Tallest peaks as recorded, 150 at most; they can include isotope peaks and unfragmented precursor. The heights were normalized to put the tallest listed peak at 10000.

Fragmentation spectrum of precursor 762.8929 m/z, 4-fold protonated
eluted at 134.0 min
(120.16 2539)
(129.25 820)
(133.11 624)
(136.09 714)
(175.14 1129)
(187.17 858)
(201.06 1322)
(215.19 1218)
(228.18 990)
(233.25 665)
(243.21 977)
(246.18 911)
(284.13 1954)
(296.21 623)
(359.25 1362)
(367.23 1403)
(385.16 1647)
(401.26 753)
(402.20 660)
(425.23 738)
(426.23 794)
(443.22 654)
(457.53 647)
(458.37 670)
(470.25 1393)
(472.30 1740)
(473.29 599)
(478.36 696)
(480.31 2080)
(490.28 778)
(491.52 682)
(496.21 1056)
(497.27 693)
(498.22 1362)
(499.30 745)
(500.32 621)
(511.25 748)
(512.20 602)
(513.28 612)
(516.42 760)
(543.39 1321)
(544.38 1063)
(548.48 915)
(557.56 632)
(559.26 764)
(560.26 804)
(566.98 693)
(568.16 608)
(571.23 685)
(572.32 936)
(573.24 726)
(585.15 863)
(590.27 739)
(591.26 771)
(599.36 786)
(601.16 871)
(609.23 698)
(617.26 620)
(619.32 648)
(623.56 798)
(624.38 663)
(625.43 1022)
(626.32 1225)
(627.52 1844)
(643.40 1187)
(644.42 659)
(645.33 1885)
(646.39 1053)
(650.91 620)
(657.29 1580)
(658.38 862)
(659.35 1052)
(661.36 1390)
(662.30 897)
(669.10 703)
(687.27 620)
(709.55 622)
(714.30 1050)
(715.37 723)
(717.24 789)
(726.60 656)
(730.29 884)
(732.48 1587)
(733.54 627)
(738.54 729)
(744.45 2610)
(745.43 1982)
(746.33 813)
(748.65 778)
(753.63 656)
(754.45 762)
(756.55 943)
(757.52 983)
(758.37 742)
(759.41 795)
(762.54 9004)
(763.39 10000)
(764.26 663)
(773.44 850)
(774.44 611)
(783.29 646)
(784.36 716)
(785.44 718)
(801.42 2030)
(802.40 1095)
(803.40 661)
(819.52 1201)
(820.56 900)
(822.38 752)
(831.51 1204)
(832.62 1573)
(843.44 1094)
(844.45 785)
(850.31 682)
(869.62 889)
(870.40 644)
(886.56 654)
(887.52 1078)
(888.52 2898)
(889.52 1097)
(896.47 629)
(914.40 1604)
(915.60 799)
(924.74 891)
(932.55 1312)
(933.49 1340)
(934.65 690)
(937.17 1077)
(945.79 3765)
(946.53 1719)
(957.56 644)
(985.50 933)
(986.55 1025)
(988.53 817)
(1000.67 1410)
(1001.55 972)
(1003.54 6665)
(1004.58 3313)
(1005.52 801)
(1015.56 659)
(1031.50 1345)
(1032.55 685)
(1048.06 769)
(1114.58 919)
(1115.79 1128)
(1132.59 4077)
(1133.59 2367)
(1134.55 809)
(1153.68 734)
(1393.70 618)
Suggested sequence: ELAEFAASLVQPGETIFIEN[Deamidated]GSSNALLAR (high, 95%)
Monoisotopic mass: 3047.5451 Da | Precursor mass error: -0.9 ppm | Explained intensity: 33% | Cleavages seen: 19 of 28 | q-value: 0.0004 | Measured neutral mass: 3047.542 Da | Order not shown by the fragments: E1-L2, A3-E4, A7-S8, P12-T15, I16-I18, S23-N24
Fragment ions: Imm-F = 120.16, y1 = 175.14, a2 = 215.19, y2-H2O = 228.18, b2 = 243.21, y2 = 246.18, b3-H2O = 296.21, y3 = 359.25, b4-H2O = 425.23, b4 = 443.22, y4 = 472.30, y4 13C = 473.29, y5 = 543.39, b5-H2O = 572.32, b5 = 590.27, y6 or b13²⁺ = 657.29, b6 = 661.36, y7 = 744.45, y14²⁺ = 753.63, b8-H2O = 801.42, b8-H2O 13C = 802.40, y8 = 831.51, y9 = 888.52, y9 13C = 889.52, b9 = 932.55, y18²⁺ = 945.79, y10-H2O = 985.50, y10-NH3 = 986.55, y10 = 1003.54, y10 13C = 1004.58, b10 = 1031.50, b10 13C = 1032.55, y11-H2O = 1114.58, y21²⁺ = 1115.79, y11 = 1132.59, y11 13C = 1133.59

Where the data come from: Digest: trypsin. Data were collected with HCD fragmentation on Orbitrap Fusion. Fragments were measured at unit resolution, so match them within 0.5 m/z.